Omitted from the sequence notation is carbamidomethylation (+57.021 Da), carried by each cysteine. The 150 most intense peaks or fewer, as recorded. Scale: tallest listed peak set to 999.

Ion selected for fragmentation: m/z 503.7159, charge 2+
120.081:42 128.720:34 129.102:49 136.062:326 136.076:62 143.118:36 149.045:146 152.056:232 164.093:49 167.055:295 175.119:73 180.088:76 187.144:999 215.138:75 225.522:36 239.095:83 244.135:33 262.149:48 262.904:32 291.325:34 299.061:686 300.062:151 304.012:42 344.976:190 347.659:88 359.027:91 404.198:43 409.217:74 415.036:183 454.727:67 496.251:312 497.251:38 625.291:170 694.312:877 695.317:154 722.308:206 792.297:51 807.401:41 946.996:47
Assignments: 120.081: imm F, 175.119: y1+, 187.144: a2+, 215.138: b2+, 262.149: y2+, 347.659: y6-H3PO4++, 404.198: y7-H3PO4++, 409.217: y3+, 454.727: prec-H3PO4++, 496.251: y4+, 497.251: y4+ 13C, 625.291: y5+, 694.312: y6-H3PO4+, 695.317: y6-H3PO4+ 13C, 792.297: y6+, 807.401: y7-H3PO4+
Ranked matches: {"TLS(ph)ESFSR": 0.99}
Chemical formula: C39H64N11O18P
Theoretical neutral mass: 1005.4168 Da
Error: +0.4 ppm
Bond coverage: 6 of 7
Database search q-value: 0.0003
Order not shown by the fragments: T1-L2

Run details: Sample: Homo sapiens. Experimental condition: material: cancer cell line. Digestion: trypsin. Fragmentation: HCD; instrument: Q Exactive Plus.